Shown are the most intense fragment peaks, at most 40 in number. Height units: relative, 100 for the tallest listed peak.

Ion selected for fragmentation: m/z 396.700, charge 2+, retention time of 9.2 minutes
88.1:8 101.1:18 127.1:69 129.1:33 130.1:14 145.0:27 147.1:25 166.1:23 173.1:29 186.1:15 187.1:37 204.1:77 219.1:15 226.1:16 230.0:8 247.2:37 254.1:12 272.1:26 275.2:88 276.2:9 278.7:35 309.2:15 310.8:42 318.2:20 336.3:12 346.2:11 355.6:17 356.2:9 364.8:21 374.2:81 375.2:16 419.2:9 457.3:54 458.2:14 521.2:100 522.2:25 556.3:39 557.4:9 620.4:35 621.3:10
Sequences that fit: {"GDVM(ox)VAGK": "near certain"}
Mods: oxidation on M4
Protein match: 3-isopropylmalate dehydratase small subunit (leuD, B8I4G1)
Organism: Ruminiclostridium cellulolyticum
Stretches of unproven order: G1-D2
Fragment annotation: 129.1 [y1-H2O+], 145.0 [a2+], 147.1 [y1+], 173.1 [b2+], 186.1 [y2-H2O+], 204.1 [y2+], 254.1 [b3-H2O+], 272.1 [b3+], 275.2 [y3+], 310.8 [y6++], 374.2 [y4+], 375.2 [y4+ isotope], 419.2 [b4+], 521.2 [y5+], 522.2 [y5+ isotope], 620.4 [y6+], 621.3 [y6+ isotope]

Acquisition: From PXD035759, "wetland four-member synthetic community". Sample conditions: organism: Ruminiclostridium cellulolyticum + Desulfovibrio vulgaris + Methanospirillum hungatei + Methanosaeta concilii; strain: H10 + Hildenborough + JF-1 + GP6; material: cells (quad-culture cell pellet); medium: modified VM medium with 10 g/L cellulose. Peptides were generated by digestion with trypsin. Spectra from LTQ Orbitrap Elite, fragmentation method HCD. Low-resolution MS/MS; allow 0.5 m/z on fragment masses.